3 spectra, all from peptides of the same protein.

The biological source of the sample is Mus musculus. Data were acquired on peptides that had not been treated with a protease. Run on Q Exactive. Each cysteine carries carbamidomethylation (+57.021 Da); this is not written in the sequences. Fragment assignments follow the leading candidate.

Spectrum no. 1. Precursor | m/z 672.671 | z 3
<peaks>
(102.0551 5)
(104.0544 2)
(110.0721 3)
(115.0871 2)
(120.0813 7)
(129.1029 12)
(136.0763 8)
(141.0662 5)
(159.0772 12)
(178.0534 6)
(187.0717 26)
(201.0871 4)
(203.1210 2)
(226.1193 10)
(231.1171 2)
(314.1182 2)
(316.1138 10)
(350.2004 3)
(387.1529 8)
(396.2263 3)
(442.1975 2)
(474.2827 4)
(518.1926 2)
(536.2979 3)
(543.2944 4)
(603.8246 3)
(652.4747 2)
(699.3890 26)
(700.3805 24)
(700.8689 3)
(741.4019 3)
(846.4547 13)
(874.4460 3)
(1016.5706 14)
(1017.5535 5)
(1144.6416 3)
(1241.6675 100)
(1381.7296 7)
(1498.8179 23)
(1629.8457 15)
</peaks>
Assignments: 474.2827 [y5] | 699.3890 [y7 +PQ] | 350.2004 [y7²⁺] | 846.4547 [y8 +F] | 1016.5706 [y10 +GL] | 1144.6416 [y11 +Q] | 1241.6675 [y12 +P] | 700.3805 [y14²⁺ +GT] | 1498.8179 [y15 +V] | 1629.8457 [y16 +M] | 187.0717 [b2 +GE] | 316.1138 [b3 +E] | 387.1529 [b4 +A] | 518.1926 [b5 +M] | 1381.7296 [y14-H2O] | 741.4019 [y15-NH3²⁺] | 159.0772 [a2] | 201.0871 [internal EA] | 203.1210 [internal MV-CO] | 226.1193 [internal PQ] | 231.1171 [internal MV] | 396.2263 [internal PQGL] | 543.2944 [internal PQGLF] | 102.0551 [E immonium] | 104.0544 [M immonium] | 120.0813 [F immonium]
First choice: GEEAMVGTPQGLFPQGGKGR, 0.99

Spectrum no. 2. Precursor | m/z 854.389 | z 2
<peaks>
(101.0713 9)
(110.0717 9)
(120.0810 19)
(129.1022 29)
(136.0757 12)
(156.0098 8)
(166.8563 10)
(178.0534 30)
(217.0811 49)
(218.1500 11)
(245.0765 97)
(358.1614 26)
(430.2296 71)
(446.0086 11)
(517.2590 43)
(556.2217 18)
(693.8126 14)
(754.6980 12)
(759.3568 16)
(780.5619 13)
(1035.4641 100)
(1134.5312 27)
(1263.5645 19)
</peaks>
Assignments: 218.1500 [y2 +AK] | 430.2296 [y4 +PD] | 517.2590 [y5 +S] | 759.3568 [y7 +NQ] | 1035.4641 [y9 +FE] | 1134.5312 [y10 +V] | 1263.5645 [y11 +E] | 245.0765 [b2 +DE] | 358.1614 [b3 +L] | 129.1022 [y1-H2O] | 556.2217 [b5-H2O] | 217.0811 [a2] | 101.0713 [Q immonium] | 120.0810 [F immonium]
First choice: DELSEVFENQSPDAK, 0.99

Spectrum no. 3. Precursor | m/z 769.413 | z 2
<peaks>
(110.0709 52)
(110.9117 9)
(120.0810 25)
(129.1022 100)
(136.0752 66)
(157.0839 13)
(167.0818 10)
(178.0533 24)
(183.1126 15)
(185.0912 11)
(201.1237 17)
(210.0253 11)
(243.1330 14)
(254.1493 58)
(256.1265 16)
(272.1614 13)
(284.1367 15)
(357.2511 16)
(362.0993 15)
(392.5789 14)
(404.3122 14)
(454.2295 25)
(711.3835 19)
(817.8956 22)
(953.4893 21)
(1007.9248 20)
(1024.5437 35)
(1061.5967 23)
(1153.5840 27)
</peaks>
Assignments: 284.1367 [y2 +HQ] | 711.3835 [y6] | 1024.5437 [y9 +AEL] | 1153.5840 [y10 +E] | 201.1237 [b2 +LS] | 272.1614 [b3 +A] | 183.1126 [b2-H2O] | 254.1493 [b3-H2O] | 110.0709 [H immonium]
First choice: LSAIEAELEKVAHQ, 0.99

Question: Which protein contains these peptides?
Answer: Chromogranin-A (Chga, P26339).

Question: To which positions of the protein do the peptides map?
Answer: DELSEVFENQSPDAK (122-136), GEEAMVGTPQGLFPQGGKGR (314-333), LSAIEAELEKVAHQ (443-456).

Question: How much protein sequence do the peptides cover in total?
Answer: 11% of the protein: 49 of 463 residues.